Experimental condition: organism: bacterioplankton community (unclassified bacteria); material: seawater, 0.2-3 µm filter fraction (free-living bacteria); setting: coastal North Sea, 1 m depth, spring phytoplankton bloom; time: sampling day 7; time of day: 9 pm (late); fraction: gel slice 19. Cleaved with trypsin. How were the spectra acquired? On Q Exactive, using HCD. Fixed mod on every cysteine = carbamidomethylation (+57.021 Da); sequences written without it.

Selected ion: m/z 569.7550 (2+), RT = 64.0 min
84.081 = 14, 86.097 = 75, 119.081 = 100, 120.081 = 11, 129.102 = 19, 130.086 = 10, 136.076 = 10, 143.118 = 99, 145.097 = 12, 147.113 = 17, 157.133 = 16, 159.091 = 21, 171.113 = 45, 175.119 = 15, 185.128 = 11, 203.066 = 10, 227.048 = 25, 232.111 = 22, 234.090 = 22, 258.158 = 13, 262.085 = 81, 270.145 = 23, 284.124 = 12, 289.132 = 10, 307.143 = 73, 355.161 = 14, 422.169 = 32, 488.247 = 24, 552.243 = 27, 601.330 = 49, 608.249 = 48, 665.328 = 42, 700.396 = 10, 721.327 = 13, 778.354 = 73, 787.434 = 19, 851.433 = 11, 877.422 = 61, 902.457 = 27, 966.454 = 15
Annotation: 147.113 = y1 +K, 307.143 = y2 +C, 422.169 = y3 +N(deam), 608.249 = y4 +W, 721.327 = y5 +I, 778.354 = y6 +G, 877.422 = y7 +V, 262.085 = b2 +TC, 129.102 = y1-18, 130.086 = y1-17, 289.132 = y2-18, 234.090 = a2, 143.118 = GI-28 internal, 171.113 = GI internal, 84.081 = immonium K-17, 86.097 = immonium L/I, 159.091 = immonium W
Rank 1: TCVGIWN(deam)CK
Chance of being right: 99%
Modified residues: deamidation on N7; Formula: C48H75N13O15S2; Monoisotopic mass: 1137.4947 Da; Precursor mass error: +0.7 ppm; Intensity explained: 58%; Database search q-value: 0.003; Residues whose order the peaks leave open: T1-C2